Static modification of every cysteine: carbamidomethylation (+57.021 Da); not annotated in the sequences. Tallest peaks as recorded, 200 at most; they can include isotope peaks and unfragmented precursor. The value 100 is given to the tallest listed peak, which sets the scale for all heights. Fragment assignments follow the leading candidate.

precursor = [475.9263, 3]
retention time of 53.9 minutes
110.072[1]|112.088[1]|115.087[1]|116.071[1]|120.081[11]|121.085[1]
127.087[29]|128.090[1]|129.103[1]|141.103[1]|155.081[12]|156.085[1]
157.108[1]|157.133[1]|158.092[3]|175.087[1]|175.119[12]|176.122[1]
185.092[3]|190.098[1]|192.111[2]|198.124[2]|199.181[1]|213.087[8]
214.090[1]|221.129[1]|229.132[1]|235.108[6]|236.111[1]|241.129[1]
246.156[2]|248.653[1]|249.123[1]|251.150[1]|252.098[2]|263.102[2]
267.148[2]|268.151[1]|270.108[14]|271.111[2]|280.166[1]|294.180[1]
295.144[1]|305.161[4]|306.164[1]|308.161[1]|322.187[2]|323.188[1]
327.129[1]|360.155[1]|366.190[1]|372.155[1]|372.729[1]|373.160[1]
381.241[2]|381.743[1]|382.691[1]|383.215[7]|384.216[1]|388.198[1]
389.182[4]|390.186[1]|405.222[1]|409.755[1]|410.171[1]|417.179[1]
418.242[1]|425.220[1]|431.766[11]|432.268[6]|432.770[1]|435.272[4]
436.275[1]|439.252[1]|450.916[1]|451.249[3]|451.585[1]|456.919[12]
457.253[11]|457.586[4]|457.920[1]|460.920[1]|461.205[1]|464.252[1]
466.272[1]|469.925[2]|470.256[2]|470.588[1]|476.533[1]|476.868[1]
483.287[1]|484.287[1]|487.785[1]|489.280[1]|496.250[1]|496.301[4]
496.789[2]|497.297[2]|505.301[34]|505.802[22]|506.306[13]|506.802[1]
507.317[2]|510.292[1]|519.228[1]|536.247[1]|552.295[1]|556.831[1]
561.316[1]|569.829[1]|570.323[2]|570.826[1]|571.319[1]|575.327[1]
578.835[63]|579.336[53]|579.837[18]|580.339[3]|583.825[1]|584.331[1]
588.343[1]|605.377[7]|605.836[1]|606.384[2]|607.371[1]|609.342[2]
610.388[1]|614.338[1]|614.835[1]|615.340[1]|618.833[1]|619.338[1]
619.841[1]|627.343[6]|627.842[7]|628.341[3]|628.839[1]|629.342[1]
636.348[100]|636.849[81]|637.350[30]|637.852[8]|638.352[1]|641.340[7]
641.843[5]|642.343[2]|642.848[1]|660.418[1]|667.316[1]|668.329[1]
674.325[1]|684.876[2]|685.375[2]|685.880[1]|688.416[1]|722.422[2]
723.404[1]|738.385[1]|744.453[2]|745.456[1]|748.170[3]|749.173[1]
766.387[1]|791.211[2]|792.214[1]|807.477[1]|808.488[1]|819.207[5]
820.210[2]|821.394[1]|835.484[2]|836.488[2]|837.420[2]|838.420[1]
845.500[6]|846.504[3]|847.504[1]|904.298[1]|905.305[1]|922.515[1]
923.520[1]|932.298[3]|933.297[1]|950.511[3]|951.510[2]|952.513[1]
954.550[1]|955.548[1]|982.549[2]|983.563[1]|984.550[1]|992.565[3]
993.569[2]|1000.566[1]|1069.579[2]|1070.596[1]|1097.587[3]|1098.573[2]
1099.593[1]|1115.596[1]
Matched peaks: y1 +R (175.12); y2 +F (322.19); y3 +L (435.27); y5 +VA (605.38); y6^2+ +R (381.24); y7^2+ +T (431.77); y8^2+ +F (505.30); y9^2+ +F (578.84); y10^2+ +D (636.35); y11^2+ +P (684.88); y11^3+ (456.92); b2 +GP (155.08); b3 +D (270.11); b4 +F (417.18); b7 +FTR (821.39); b9^2+ +VA (496.25); y1-H2O (157.11); y1-NH3 (158.09); y2-NH3 (305.16); y3-NH3 (418.24); y4-NH3 (489.28); y6-NH3 (744.45); y6-NH3^2+ (372.73); y7-NH3 (845.50); y8-NH3 (992.57); y8-NH3^2+ (496.79); y9-H2O^2+ (569.83); y9-NH3^2+ (570.32); y10-H2O^2+ (627.34); b3-H2O (252.10); a2 (127.09); a4 (389.18); precursor-H2O^3+ (469.93); int PD-CO (185.09); int PD (213.09); int FT-CO (221.13); int DF-CO (235.11); int FT (249.12); int DF (263.10); int FF-CO (267.15); int FF (295.14); int PDF (360.16); int FTR (405.22); int DFF (410.17); int FFTR (552.30); immonium R-NH3 (112.09); immonium F (120.08); immonium F iso1 (121.09); a2 iso1 (128.09); b2 iso1 (156.09); y1 iso1 (176.12); int PD iso1 (214.09); int DF-CO iso1 (236.11); int FF-CO iso1 (268.15); b3 iso1 (271.11); y2-NH3 iso1 (306.16); y2 iso1 (323.19); y6^2+ iso1 (381.74); a4 iso1 (390.19); y7^2+ iso1 (432.27); y7^2+ iso2 (432.77); y3 iso1 (436.28); y11^3+ iso1 (457.25); y11^3+ iso2 (457.59); y11^3+ iso3 (457.92); precursor-H2O^3+ iso1 (470.26); precursor-H2O^3+ iso2 (470.59); y8^2+ iso1 (505.80); y8^2+ iso2 (506.31); y9-NH3^2+ iso1 (570.83); y9^2+ iso1 (579.34); y9^2+ iso2 (579.84); y9^2+ iso3 (580.34); y5 iso1 (606.38); y10-H2O^2+ iso1 (627.84); y10-H2O^2+ iso2 (628.34); y10-H2O^2+ iso3 (628.84); y10^2+ iso1 (636.85); y10^2+ iso2 (637.35); y10^2+ iso3 (637.85); y11^2+ iso1 (685.38); y11^2+ iso2 (685.88); y6-NH3 iso1 (745.46); y7-NH3 iso1 (846.50); y7-NH3 iso2 (847.50); y8-NH3 iso1 (993.57)
Candidates, best first:
* GPDFFTRVALFR - 99%
Calculated monoisotopic mass: 1424.7565 Da
Precursor mass error: +0.4 ppm
Intensity explained: 84%
Protein's organism: Homo sapiens
Order taken from the database: V8-A9

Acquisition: The sample derives from Homo sapiens. Cleaved with trypsin. Method used for fragmentation: HCD.